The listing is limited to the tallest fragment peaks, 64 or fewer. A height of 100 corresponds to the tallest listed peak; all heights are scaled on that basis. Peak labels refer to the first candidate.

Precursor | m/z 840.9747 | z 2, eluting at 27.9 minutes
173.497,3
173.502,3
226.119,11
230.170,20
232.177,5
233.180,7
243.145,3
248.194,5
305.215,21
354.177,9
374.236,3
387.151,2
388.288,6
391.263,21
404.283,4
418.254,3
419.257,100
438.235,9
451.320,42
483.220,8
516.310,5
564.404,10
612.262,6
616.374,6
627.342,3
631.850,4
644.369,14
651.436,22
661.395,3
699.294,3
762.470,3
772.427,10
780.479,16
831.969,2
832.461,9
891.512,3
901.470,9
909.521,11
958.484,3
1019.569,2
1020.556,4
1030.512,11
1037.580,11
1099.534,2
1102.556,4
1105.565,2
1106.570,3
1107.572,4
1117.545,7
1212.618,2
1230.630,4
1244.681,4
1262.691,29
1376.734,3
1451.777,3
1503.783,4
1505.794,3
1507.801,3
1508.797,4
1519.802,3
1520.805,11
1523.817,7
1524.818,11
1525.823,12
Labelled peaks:
451.320: y1
564.404: y2
651.436: y3
780.479: y4
909.521: y5
1037.580: y6
1262.691: y8
631.850: y8^2
419.257: b1
516.310: b2
644.369: b3
772.427: b4
901.470: b5
1030.512: b6
1117.545: b7
1230.630: b8
762.470: y4-H2O
891.512: y5-H2O
1019.569: y6-H2O
1020.556: y6-NH3
1244.681: y8-H2O
627.342: b3-NH3
1099.534: b7-H2O
1212.618: b8-H2O
391.263: a1
616.374: a3
831.969: prec-H2O^2
832.461: prec-NH3^2
226.119: int(PQ)
354.177: int(PQQ)
387.151: int(QEE)
483.220: int(PQQE)
612.262: int(PQQEE)
699.294: int(PQQEES)
305.215: cleaved tag
Best match: [+304.2071]-NPQQEESLK[+304.2071] - 99%
Modified residues: a TMTpro tag on the N-terminus and a TMTpro tag on K9
Elemental formula: C60[13C]14H123N15[15N]4O24
Calculated monoisotopic mass: 1679.9339 Da
Explained intensity: 74%
Precursor neutral mass: 1679.935 Da

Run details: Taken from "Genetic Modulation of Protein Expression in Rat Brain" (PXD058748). In terms of species, the sample is from Rattus norvegicus. Brain proteomes of two parental rat strains and 29 HXB/BXH recombinant inbred strains were profiled by TMT-based proteomics to map genetic regulation of protein expression. Runs are fractions of pooled TMT-labelled samples, so individual strains are mixed within each run. The sample was digested using trypsin. The mass spectrometer used was Orbitrap Fusion, with HCD as the fragmentation method.